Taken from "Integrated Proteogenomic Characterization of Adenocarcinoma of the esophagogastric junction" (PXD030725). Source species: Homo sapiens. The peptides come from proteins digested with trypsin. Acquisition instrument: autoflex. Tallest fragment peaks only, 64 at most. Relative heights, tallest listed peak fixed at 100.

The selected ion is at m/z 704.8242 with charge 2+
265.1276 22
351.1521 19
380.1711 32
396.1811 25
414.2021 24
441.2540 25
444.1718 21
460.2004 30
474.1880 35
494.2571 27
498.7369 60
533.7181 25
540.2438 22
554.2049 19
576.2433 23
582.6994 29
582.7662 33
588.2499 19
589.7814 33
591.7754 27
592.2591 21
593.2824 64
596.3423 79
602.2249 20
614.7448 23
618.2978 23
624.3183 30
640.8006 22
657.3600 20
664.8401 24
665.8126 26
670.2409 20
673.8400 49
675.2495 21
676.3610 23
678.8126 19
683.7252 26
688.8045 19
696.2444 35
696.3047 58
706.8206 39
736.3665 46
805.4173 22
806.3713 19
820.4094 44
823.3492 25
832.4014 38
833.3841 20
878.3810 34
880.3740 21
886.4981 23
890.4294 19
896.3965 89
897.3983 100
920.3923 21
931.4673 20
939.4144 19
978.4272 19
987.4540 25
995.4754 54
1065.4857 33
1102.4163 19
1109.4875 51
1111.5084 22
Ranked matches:
#1 EVANVC(cam)NQSLM(ox)K (confidence 90%)
Modified residues: carbamidomethylation on C6 and oxidation on M11
Chemical formula: C56H97N17O21S2
Matched intensity: 29%
Backbone bonds with an ion: 5 of 11
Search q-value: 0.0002
Taxon: Homo sapiens
Order not fixed by the main ion series: E1-A3, N7-Q8, S9-K12
Ion assignments: {"494.2571": "y4", "736.3665": "y6 +NQ", "896.3965": "y7 +C(cam)", "995.4754": "y8 +V", "1109.4875": "y9 +N", "414.2021": "b4", "832.4014": "y7-64", "878.3810": "y7-18", "931.4673": "y8-64", "978.4272": "y8-17", "396.1811": "b4-18", "897.3983": "b8-18", "696.3047": "parent-17(2+)"}